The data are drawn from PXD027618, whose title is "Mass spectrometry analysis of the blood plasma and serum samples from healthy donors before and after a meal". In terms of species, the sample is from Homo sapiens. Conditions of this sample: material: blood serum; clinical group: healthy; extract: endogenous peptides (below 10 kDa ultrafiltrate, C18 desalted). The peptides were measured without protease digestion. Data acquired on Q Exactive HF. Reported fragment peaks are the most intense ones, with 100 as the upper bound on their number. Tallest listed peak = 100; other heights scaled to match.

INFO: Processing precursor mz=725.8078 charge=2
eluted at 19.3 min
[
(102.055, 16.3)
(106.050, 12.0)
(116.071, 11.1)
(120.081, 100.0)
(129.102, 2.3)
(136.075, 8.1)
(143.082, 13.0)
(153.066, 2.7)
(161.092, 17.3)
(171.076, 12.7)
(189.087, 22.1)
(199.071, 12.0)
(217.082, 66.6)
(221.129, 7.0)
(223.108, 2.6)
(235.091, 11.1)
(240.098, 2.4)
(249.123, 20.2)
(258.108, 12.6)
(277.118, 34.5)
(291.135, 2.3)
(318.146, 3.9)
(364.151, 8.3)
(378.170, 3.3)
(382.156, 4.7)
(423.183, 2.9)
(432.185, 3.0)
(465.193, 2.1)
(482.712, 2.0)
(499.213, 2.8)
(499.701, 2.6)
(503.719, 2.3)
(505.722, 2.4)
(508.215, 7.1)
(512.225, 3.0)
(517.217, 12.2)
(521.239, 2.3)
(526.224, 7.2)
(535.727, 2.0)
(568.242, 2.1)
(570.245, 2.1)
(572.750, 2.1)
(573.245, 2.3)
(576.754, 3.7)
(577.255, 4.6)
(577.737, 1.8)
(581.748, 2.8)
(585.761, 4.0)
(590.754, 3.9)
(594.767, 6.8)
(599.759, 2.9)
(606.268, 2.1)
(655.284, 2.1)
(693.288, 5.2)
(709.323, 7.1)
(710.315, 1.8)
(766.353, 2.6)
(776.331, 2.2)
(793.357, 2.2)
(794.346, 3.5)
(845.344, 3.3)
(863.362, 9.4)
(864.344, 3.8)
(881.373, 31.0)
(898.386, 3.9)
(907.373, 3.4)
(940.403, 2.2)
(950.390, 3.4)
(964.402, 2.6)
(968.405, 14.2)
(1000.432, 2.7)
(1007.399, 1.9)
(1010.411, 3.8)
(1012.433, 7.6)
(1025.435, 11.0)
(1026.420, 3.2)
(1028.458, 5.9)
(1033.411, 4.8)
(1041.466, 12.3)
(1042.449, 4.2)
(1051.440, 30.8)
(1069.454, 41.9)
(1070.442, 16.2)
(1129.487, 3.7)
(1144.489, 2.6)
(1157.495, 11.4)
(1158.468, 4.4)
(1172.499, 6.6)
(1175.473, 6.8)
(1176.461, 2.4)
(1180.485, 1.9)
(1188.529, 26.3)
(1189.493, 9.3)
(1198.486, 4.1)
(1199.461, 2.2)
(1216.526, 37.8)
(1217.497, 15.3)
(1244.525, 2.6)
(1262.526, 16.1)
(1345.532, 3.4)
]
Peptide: STSYNRGDSTFES
How sure: very strong
Runners-up: none
Chemical formula: C59H87N17O26 | Cleavages seen: 11 of 12 | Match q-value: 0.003 | Taxon: Homo sapiens | Observed mass: 1449.601 Da
Peak labels:
| m/z | ion |
|---|---|
| 120.081 | Imm-F |
| 217.082 | y2-H2O |
| 1069.454 | b10 |
| 1216.526 | b11 |
| 277.118 | FE internal |
| 881.373 | b8 |
| 1051.440 | b10-H2O |
| 1188.529 | a11 |
| 189.087 | b2 |
| 249.123 | TF internal |
| 161.092 | a2 |
| 102.055 | Imm-E |
| 1070.442 | b10 isotope |
| 1262.526 | y11 |
| 968.405 | b9 |
| 171.076 | b2-H2O |
| 258.108 | b3-H2O |
| 1041.466 | a10 |
| 106.050 | y1 |
| 1157.495 | y10-H2O |
| 235.091 | y2 |
| 863.362 | b8-H2O |
| 364.151 | y3-H2O |
| 136.075 | Imm-Y |
| 1012.433 | y9 |
| 526.224 | b10-H2O(2+) |
| 709.323 | b6 |
| 221.129 | TF-CO internal |
| 1175.473 | y10 |
| 382.156 | y3 |
| 1158.468 | y10-NH3 |
| 898.386 | y8 |
| 864.344 | b8-NH3 |
| 950.390 | b9-H2O |
| 378.170 | TFE internal |
| 432.185 | b8-H2O(2+) |
| 599.759 | b11-H2O(2+) |
| 766.353 | b7 |
| 1244.525 | y11-H2O |
| 1176.461 | y10 isotope |
| 521.239 | SYNR internal |
| 940.403 | a9 |
| 570.245 | y5 |
| 465.193 | y4-H2O |
| 710.315 | b6 isotope |